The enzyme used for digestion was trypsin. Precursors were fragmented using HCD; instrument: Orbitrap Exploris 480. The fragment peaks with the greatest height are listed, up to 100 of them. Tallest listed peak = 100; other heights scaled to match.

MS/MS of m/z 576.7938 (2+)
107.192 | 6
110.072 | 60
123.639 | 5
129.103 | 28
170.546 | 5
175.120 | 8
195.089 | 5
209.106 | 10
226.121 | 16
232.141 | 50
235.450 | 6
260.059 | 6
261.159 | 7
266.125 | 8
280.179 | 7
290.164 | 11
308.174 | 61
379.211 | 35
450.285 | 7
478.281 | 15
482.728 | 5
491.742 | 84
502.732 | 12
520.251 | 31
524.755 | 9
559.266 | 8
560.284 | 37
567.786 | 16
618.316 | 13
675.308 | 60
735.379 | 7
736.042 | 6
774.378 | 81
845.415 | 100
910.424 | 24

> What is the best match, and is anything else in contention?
{"LGHAVDAAADGR": "high, 99%"}

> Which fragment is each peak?
imm(H) 110.072, y1 175.120, int. GH 195.089, int. HA 209.106, y2 232.141, int. GHA 266.125, a3 280.179, b3-H2O 290.164, b3 308.174, b4 379.211, a5 450.285, b5 478.281, y10^2+ 491.742, y11^2+ 520.251, y6 560.284, p-H2O^2+ 567.786, y7 675.308, b8 735.379, y8 774.378, y9 845.415

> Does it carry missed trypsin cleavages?
The peptide contains none.

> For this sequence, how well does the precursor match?
Against the calculated m/z of 576.7914, the error is +4.1 ppm.